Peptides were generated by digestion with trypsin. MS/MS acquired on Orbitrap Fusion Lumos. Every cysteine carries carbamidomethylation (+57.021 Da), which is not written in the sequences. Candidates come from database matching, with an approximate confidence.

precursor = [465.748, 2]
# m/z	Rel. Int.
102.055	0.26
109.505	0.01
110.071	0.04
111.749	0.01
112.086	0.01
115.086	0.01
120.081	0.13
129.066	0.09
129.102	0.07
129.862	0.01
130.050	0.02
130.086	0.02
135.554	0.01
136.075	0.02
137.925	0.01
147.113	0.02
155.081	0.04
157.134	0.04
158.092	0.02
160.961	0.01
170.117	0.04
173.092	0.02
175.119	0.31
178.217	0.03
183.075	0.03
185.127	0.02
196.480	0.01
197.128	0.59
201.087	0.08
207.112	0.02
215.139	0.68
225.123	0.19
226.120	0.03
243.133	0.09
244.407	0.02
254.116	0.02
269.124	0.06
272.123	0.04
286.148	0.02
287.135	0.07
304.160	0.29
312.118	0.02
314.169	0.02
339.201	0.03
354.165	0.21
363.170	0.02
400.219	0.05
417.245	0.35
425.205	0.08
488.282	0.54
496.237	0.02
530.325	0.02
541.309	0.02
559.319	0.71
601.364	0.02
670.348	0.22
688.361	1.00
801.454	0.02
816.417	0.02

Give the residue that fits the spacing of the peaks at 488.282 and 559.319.
The residue mass of alanine (A) is 71.037, which matches the gap of 71.037.

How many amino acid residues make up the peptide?
Peptide length = 8 residues.

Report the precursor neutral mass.
929.481 Da, obtained as 2 × (m/z − 1.00728).

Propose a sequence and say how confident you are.
* EIEAAIER (prob. 99%)

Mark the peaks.
175.119 → y1
304.160 → y2
417.245 → y3
488.282 → y4
559.319 → y5
688.361 → y6
243.133 → b2
158.092 → y1-NH3
286.148 → y2-H2O
287.135 → y2-NH3
400.219 → y3-NH3
541.309 → y5-H2O
670.348 → y6-H2O
225.123 → b2-H2O
354.165 → b3-H2O
425.205 → b4-H2O
496.237 → b5-H2O
102.055 → a1
215.139 → a2
157.134 → int(AI-CO)
173.092 → int(EA-CO)
183.075 → int(EA-H2O)
185.127 → int(AI)
201.087 → int(EA)
272.123 → int(EAA)
314.169 → int(IEA)
112.086 → immonium R-NH3

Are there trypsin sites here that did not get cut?
It has none.

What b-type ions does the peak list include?
b2.